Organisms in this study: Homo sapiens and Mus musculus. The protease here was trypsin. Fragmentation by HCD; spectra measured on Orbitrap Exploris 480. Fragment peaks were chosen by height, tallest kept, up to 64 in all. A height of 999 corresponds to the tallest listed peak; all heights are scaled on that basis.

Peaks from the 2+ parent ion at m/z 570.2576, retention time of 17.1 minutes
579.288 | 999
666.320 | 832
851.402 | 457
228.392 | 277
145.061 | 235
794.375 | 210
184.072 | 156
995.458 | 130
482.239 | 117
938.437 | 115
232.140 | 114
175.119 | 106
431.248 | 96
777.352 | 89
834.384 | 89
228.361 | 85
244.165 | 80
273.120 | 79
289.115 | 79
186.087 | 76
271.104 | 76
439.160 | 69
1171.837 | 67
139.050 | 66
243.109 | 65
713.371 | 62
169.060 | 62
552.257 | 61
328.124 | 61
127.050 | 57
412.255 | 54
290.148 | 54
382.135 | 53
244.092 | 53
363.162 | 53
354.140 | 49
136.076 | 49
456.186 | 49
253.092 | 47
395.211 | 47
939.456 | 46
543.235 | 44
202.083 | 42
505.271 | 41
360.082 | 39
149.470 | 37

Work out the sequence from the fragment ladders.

The uncharged mass of the precursor at m/z 570.2576 (2+) is 1138.501 Da.

The y ladder begins at 19.018 (water plus a proton) and is read from the C-terminus:
y1 175.119: +156.101 = R
y2 232.140: +57.021 = G
y3 395.211: +163.071 = Y
y4 482.239: +87.028 = S
y5 579.288: +97.049 = P
y6 666.320: +87.032 = S
y7 794.375: +128.055 = Q
y8 851.402: +57.027 = G
y9 938.437: +87.035 = S
y10 995.458: +57.021 = G
Last y -> MH+ (whole peptide): 144.05 = a gap, perhaps G + S

Reading from the N-terminal end, the b series starts at a proton (1.007):
b2 145.061: +144.054 = a gap, perhaps G + S
b3 202.083: +57.022 = G
b4 289.115: +87.032 = S

Together the steps give <gap 144.054>GSGQSPSYGR, with each open stretch written as its mass.

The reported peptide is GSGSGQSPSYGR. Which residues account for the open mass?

- GS: calculated 144.053, observed 144.054
Whole peptide: calculated 1138.500 Da, measured 1138.501.

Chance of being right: 99%
Ion assignments: 127.050 [b2-18], 136.076 [immonium Y], 145.061 [b2], 175.119 [y1], 184.072 [b3-18], 186.087 [internal GQ], 202.083 [b3], 232.140 [y2], 271.104 [b4-18], 273.120 [internal SGQ], 289.115 [b4], 328.124 [b5-18], 395.211 [y3], 456.186 [b6-18], 482.239 [y4], 579.288 [y5], 666.320 [y6], 777.352 [y7-17], 794.375 [y7], 834.384 [y8-17], 851.402 [y8], 938.437 [y9], 995.458 [y10]